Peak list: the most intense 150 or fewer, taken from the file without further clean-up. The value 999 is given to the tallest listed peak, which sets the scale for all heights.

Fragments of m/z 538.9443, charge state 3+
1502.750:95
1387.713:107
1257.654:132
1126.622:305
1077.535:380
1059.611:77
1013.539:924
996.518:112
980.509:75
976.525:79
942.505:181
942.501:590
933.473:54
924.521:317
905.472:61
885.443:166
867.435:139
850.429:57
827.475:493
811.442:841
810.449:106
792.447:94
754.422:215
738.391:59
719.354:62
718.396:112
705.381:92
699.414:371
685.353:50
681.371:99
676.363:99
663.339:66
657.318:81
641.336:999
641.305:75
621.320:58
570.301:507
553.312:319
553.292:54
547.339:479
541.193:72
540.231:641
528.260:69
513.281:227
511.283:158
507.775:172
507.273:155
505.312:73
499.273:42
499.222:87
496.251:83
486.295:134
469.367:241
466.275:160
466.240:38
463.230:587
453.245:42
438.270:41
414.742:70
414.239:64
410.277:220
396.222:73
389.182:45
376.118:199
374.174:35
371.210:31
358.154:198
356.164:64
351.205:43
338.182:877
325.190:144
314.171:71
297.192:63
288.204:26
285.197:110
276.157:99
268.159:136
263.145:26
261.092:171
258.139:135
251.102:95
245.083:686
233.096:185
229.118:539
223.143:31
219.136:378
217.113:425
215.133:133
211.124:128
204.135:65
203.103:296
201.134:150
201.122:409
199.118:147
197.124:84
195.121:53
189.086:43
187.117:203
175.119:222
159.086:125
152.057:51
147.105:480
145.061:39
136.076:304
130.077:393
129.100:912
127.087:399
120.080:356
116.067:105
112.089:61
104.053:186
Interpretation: LDEMLADQGRPLEK
How sure: confident
Calculated mass: 1613.8083 Da; Matched intensity: 23%; Bonds covered: 10 of 13; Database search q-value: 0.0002; Measured neutral mass: 1613.811 Da; Order taken from the database: L1-D2, G9-R10, E13-K14
Peak identities: 276.157 is y2, 195.121 is y3²⁺, 486.295 is y4, 699.414 is y6, 827.475 is y7, 414.239 is y7²⁺, 942.501 is y8, 1013.539 is y9, 507.273 is y9²⁺, 1126.622 is y10, 1257.654 is y11, 229.118 is b2, 810.449 is y7-NH3, 996.518 is y9-NH3, 201.122 is a2, 356.164 is int EML-H2O, 374.174 is int EML, 376.118 is int DEM, 104.053 is immonium M, 507.775 is y9²⁺ iso1

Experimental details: The proteins were cleaved with trypsin.